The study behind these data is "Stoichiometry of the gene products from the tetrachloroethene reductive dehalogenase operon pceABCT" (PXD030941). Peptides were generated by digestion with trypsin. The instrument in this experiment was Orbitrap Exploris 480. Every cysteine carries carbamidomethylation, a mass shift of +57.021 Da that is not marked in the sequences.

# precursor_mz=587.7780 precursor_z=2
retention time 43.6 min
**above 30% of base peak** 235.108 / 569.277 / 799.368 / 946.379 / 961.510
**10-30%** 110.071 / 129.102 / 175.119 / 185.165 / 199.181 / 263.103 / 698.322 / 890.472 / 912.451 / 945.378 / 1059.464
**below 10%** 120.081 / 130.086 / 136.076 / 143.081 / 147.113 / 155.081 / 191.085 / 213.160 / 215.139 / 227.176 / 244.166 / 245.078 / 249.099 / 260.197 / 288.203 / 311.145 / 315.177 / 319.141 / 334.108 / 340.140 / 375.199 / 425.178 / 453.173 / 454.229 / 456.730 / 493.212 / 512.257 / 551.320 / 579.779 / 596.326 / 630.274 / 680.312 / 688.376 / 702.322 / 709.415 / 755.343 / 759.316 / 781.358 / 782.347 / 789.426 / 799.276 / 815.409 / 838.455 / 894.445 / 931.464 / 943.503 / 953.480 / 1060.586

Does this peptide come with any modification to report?
No.

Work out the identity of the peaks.
175.12 is y1, 375.20 is y3, 512.26 is y4, 569.28 is y5, 698.32 is y6, 799.37 is y7, 912.45 is y8, 456.73 is y8++, 263.10 is b2, 680.31 is y6-H2O, 781.36 is y7-H2O, 894.45 is y8-H2O, 782.35 is b7-H2O, 235.11 is a2, 215.14 is int. IT, 425.18 is int. TEGH, 110.07 is H immonium, 120.08 is F immonium

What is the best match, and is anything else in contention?
DFITEGHAER
Confidence in the match: near certain, 99%
Likely co-fragmented peptide: IVATTHYGALK (2+), giving 147.11 is y1, 213.16 is b2, 260.20 is y2, 551.32 is y5, 688.38 is y6, 789.43 is y7, 890.47 is y8, 961.51 is y9